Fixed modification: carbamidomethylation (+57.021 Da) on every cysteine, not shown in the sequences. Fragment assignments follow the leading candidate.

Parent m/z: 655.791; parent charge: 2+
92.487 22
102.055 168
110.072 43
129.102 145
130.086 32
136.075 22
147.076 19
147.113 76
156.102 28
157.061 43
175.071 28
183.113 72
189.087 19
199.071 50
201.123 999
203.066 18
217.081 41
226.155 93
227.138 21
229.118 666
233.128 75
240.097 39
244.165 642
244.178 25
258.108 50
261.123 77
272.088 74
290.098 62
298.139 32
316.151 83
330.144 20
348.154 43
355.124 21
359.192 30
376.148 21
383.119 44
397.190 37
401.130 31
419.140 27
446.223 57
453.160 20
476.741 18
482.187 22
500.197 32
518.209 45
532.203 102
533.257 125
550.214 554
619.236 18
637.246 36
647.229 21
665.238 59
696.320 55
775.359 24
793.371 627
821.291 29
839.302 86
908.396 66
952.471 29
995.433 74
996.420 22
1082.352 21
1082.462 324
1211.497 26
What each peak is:
  147.113 y1 +K
  244.165 y2 +P
  359.192 y3 +D
  446.223 y4 +S
  533.257 y5 +S
  696.320 y6 +Y
  793.371 y7 +P
  397.190 y7 2+
  908.396 y8 +D
  995.433 y9 +S
  1082.462 y10 +S
  1211.497 y11 +E
  229.118 b2 +VE
  316.151 b3 +S
  518.209 b5 +SD
  129.102 y1-H2O
  130.086 y1-NH3
  226.155 y2-H2O
  227.138 y2-NH3
  775.359 y7-H2O
  298.139 b3-H2O
  500.197 b5-H2O
  201.123 a2
  147.076 internal SS-CO
  157.061 internal SS-H2O
  175.071 internal SS
  189.087 internal ES-CO
  199.071 internal ES-H2O
  203.066 internal SD
  217.081 internal ES
  233.128 internal PY-CO
  261.123 internal PY
  272.088 internal SSD-H2O
  290.098 internal SSD
  330.144 internal PYS-H2O
  348.154 internal PYS
  376.148 internal DPY
  419.140 internal ESSD
  453.160 internal YSSD
  550.214 internal PYSSD
  102.055 imm E
  136.075 imm Y
What it could be:
* VESSDPYSSDPK | 0.99
Formula: C55H83N13O24 | Calculated monoisotopic mass: 1309.5674 Da | Bond coverage: 11 of 11 | Protein match: Sulfite oxidase, mitochondrial (SUOX, A0A671Y9Y1) | Location: 181-192 | Neutral mass: 1309.567 Da

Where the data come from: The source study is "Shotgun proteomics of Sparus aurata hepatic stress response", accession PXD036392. The sample derives from Sparus aurata. The proteins were cleaved with trypsin. Which instrument? Q Exactive.